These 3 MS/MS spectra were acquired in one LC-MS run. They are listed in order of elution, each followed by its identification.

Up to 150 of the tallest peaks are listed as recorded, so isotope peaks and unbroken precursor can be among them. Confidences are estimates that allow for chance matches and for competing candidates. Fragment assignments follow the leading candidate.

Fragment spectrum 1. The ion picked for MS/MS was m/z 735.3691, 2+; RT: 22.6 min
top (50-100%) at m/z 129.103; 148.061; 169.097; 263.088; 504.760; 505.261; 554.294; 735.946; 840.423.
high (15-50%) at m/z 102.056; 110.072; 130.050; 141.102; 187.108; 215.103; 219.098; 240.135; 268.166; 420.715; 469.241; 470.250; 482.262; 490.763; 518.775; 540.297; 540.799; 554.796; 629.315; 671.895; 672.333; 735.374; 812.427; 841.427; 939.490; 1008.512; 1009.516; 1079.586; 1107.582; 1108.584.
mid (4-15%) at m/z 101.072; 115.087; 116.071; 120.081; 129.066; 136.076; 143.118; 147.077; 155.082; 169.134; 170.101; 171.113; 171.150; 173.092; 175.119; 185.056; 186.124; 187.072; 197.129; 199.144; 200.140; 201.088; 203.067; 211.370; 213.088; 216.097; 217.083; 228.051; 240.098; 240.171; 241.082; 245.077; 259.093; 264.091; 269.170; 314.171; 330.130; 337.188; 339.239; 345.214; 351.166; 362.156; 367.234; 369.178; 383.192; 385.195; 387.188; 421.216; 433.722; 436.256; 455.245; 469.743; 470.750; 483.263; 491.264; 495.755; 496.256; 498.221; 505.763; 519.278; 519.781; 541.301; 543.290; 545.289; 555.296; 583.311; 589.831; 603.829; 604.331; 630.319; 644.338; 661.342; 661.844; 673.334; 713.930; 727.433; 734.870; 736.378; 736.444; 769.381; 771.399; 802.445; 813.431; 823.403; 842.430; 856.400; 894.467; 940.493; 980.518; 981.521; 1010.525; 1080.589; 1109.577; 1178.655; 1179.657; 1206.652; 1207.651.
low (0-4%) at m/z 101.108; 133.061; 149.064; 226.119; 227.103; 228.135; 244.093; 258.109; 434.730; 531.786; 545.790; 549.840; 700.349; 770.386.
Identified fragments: 101.108: a1, 102.056: E immonium, 130.050: y1-H2O, 141.102: PA-CO internal, 143.118: AV-CO internal, 148.061: y1, 149.064: y1 isotope, 169.097: PA internal, 170.101: PA internal isotope, 171.113: AV internal, 171.150: VV-CO internal, 187.108: VD-CO internal, 199.144: VV internal, 215.103: VD internal, 227.103: EP internal, 240.135: APA internal, 241.082: EE-H2O internal, 245.077: y2-H2O, 259.093: EE internal, 263.088: y2, 264.091: y2 isotope, 268.166: PAV internal, 269.170: PAV internal isotope, 314.171: VVD internal, 337.188: PAPA internal, 362.156: y3, 367.234: PAVV internal, 385.195: b6 2+, 420.715: b7 2+, 421.216: b7 2+ isotope, 436.256: PAPAV internal, 469.241: b8 2+, 469.743: b8 2+ isotope, 482.262: PAVVD internal, 483.263: PAVVD internal isotope, 495.755: b9-H2O 2+, 496.256: b9-H2O 2+ isotope, 504.760: b9 2+, 505.261: b9 2+ isotope, 505.763: b9 2+ 2nd isotope, 543.290: b4, 545.289: b10-H2O 2+, 545.790: b10-H2O 2+ isotope, 554.294: b10 2+, 554.796: b10 2+ isotope, 555.296: b10 2+ 2nd isotope, 603.829: b11 2+, 604.331: b11 2+ isotope, 629.315: y6, 630.319: y6 isotope, 644.338: a5, 661.342: b12 2+, 661.844: b12 2+ isotope, 672.333: b5, 673.334: b5 isotope, 700.349: y7, 734.870: parent 2+, 735.374: parent 2+ isotope, 769.381: b6, 770.386: b6 isotope, 812.427: a7, 813.431: a7 isotope, 823.403: b7-NH3, 840.423: b7, 841.427: b7 isotope, 842.430: b7 2nd isotope, 980.518: a9, 981.521: a9 isotope, 1008.512: b9, 1009.516: b9 isotope, 1010.525: b9 2nd isotope, 1079.586: a10, 1080.589: a10 isotope, 1107.582: b10, 1108.584: b10 isotope, 1178.655: a11, 1179.657: a11 isotope, 1206.652: b11, 1207.651: b11 isotope
Best candidate: KREEEPAPAVVDE isolated at M+1
P(correct): 0.99
Elemental formula: C62H101N17O24
Protein: Translation initiation factor IF-2 (A0A1I8IY56)
Protein positions: 149-161

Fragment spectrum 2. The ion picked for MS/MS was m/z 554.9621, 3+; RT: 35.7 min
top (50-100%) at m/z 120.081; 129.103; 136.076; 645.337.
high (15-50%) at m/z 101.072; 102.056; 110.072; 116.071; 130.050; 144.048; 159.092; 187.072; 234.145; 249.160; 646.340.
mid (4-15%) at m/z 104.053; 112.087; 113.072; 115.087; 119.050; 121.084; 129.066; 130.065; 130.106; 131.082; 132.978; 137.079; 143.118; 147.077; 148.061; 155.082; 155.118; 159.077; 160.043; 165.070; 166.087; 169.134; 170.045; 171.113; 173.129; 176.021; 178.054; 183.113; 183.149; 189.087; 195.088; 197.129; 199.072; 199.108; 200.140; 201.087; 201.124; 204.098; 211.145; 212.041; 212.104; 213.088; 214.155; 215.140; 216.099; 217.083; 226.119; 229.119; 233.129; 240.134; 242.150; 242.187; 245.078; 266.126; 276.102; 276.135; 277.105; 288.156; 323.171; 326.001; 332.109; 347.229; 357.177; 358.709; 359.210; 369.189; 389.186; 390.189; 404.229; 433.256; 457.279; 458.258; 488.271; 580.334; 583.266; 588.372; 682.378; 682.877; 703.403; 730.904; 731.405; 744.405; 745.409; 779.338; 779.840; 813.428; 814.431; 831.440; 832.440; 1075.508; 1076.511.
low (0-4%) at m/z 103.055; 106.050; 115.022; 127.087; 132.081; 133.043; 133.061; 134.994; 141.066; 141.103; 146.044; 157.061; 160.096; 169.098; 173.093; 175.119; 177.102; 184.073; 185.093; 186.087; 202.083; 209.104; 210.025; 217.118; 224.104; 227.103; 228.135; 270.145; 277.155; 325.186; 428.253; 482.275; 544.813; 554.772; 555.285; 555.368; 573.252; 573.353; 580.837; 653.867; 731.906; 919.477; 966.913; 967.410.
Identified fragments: 101.072: Q immonium, 102.056: E immonium, 106.050: y1, 112.087: R-NH3 immonium, 136.076: Y immonium, 137.079: Y immonium isotope, 217.118: y2-NH3, 234.145: y2, 249.160: a2, 277.155: b2, 323.171: b5 2+, 332.109: SED internal, 347.229: y3, 357.177: DLQ internal, 369.189: RPD internal, 433.256: b3, 457.279: y4-H2O, 458.258: y4-NH3, 482.275: LRPD internal, 588.372: y5, 645.337: b5, 646.340: b5 isotope, 703.403: y6, 744.405: b6, 745.409: b6 isotope, 813.428: b7-H2O, 814.431: b7-H2O isotope, 831.440: b7, 832.440: b7 isotope, 919.477: y8, 1075.508: b9, 1076.511: b9 isotope
Best candidate: YLRPDVSEDLQIKS
P(correct): 0.99
Elemental formula: C73H119N19O25
Precursor mass error: +1.2 ppm
Specificity: one end was not made by the enzyme

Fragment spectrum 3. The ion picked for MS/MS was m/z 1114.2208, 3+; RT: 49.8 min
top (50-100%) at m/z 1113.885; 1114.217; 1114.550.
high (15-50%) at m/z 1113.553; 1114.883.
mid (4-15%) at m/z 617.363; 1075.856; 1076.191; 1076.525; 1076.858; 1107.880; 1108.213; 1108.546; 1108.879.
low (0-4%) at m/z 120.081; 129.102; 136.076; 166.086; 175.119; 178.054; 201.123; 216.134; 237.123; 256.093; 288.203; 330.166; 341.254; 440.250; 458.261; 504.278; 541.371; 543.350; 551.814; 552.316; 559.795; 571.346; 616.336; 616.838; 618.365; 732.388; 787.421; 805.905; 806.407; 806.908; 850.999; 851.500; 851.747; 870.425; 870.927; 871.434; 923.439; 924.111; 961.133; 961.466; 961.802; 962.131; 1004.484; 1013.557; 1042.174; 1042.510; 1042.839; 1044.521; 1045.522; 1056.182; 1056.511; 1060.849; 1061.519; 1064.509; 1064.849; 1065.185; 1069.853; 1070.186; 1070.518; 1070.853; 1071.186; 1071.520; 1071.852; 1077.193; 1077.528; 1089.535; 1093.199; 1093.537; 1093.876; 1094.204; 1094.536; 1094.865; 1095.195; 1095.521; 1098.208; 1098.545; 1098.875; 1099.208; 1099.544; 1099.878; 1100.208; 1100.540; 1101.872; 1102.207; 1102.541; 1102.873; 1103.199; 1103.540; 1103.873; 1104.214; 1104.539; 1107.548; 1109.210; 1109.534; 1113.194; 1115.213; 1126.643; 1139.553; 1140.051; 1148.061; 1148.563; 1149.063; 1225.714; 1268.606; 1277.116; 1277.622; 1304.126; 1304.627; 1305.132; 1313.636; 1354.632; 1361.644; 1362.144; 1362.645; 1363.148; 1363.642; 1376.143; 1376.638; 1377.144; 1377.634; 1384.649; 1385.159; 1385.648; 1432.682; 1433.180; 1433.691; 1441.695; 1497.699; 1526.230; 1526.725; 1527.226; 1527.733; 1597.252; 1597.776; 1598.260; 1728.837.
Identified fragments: 136.076: Y immonium, 201.123: SL internal, 216.134: b2, 288.203: y2, 330.166: SLE internal, 440.250: b4-H2O, 458.261: b4, 504.278: y4, 543.350: a5, 551.814: y9 2+, 552.316: y9 2+ isotope, 571.346: b5, 616.336: y10 2+, 616.838: y10 2+ isotope, 617.363: y5, 618.365: y5 isotope, 732.388: y6, 787.421: b7, 805.905: y13 2+, 806.407: y13 2+ isotope, 806.908: y13 2+ 2nd isotope, 870.425: y14 2+, 870.927: y14 2+ isotope, 871.434: y14 2+ 2nd isotope, 1004.484: y16-NH3 2+, 1044.521: b9, 1045.522: b9 isotope, 1070.853: y27 3+, 1071.186: y27 3+ isotope, 1071.520: y27 3+ 2nd isotope, 1071.852: y27 3+ 3rd isotope, 1107.548: parent-H2O 3+, 1107.880: parent-NH3 3+, 1108.213: parent-NH3 3+ isotope, 1108.546: parent-NH3 3+ 2nd isotope, 1108.879: parent-NH3 3+ 3rd isotope, 1113.553: parent 3+, 1113.885: parent 3+ isotope, 1114.217: parent 3+ 2nd isotope, 1114.550: parent 3+ 3rd isotope, 1139.553: y19-NH3 2+, 1140.051: y19-NH3 2+ isotope, 1148.061: y19 2+, 1148.563: y19 2+ isotope, 1149.063: y19 2+ 2nd isotope, 1304.126: b22 2+, 1304.627: b22 2+ isotope, 1305.132: b22 2+ 2nd isotope, 1361.644: b23 2+, 1362.144: b23 2+ isotope, 1362.645: b23 2+ 2nd isotope, 1363.148: b23 2+ 3rd isotope, 1376.143: y23-NH3 2+, 1376.638: y23-NH3 2+ isotope, 1377.144: y23-NH3 2+ 2nd isotope, 1384.649: y23 2+, 1385.159: y23 2+ isotope, 1432.682: y24-NH3 2+, 1433.180: y24-NH3 2+ isotope, 1433.691: y24-NH3 2+ 2nd isotope, 1526.230: b26 2+, 1526.725: b26 2+ isotope, 1527.226: b26 2+ 2nd isotope, 1527.733: b26 2+ 3rd isotope, 1597.252: y27-NH3 2+, 1728.837: b15
Best candidate: KSLEISEQEAAQREESYEETIRDLSERL isolated at M+2
P(correct): 0.99
Elemental formula: C139H228N40O55

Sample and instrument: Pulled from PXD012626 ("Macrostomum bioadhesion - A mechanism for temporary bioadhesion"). The sample under study is from Macrostomum lignano. Recorded for this sample: strain: DV1; material: tail tissue; extract: deglycosylated. Cleavage enzyme: Lys-N. Fragmentation by HCD; spectra measured on Q Exactive.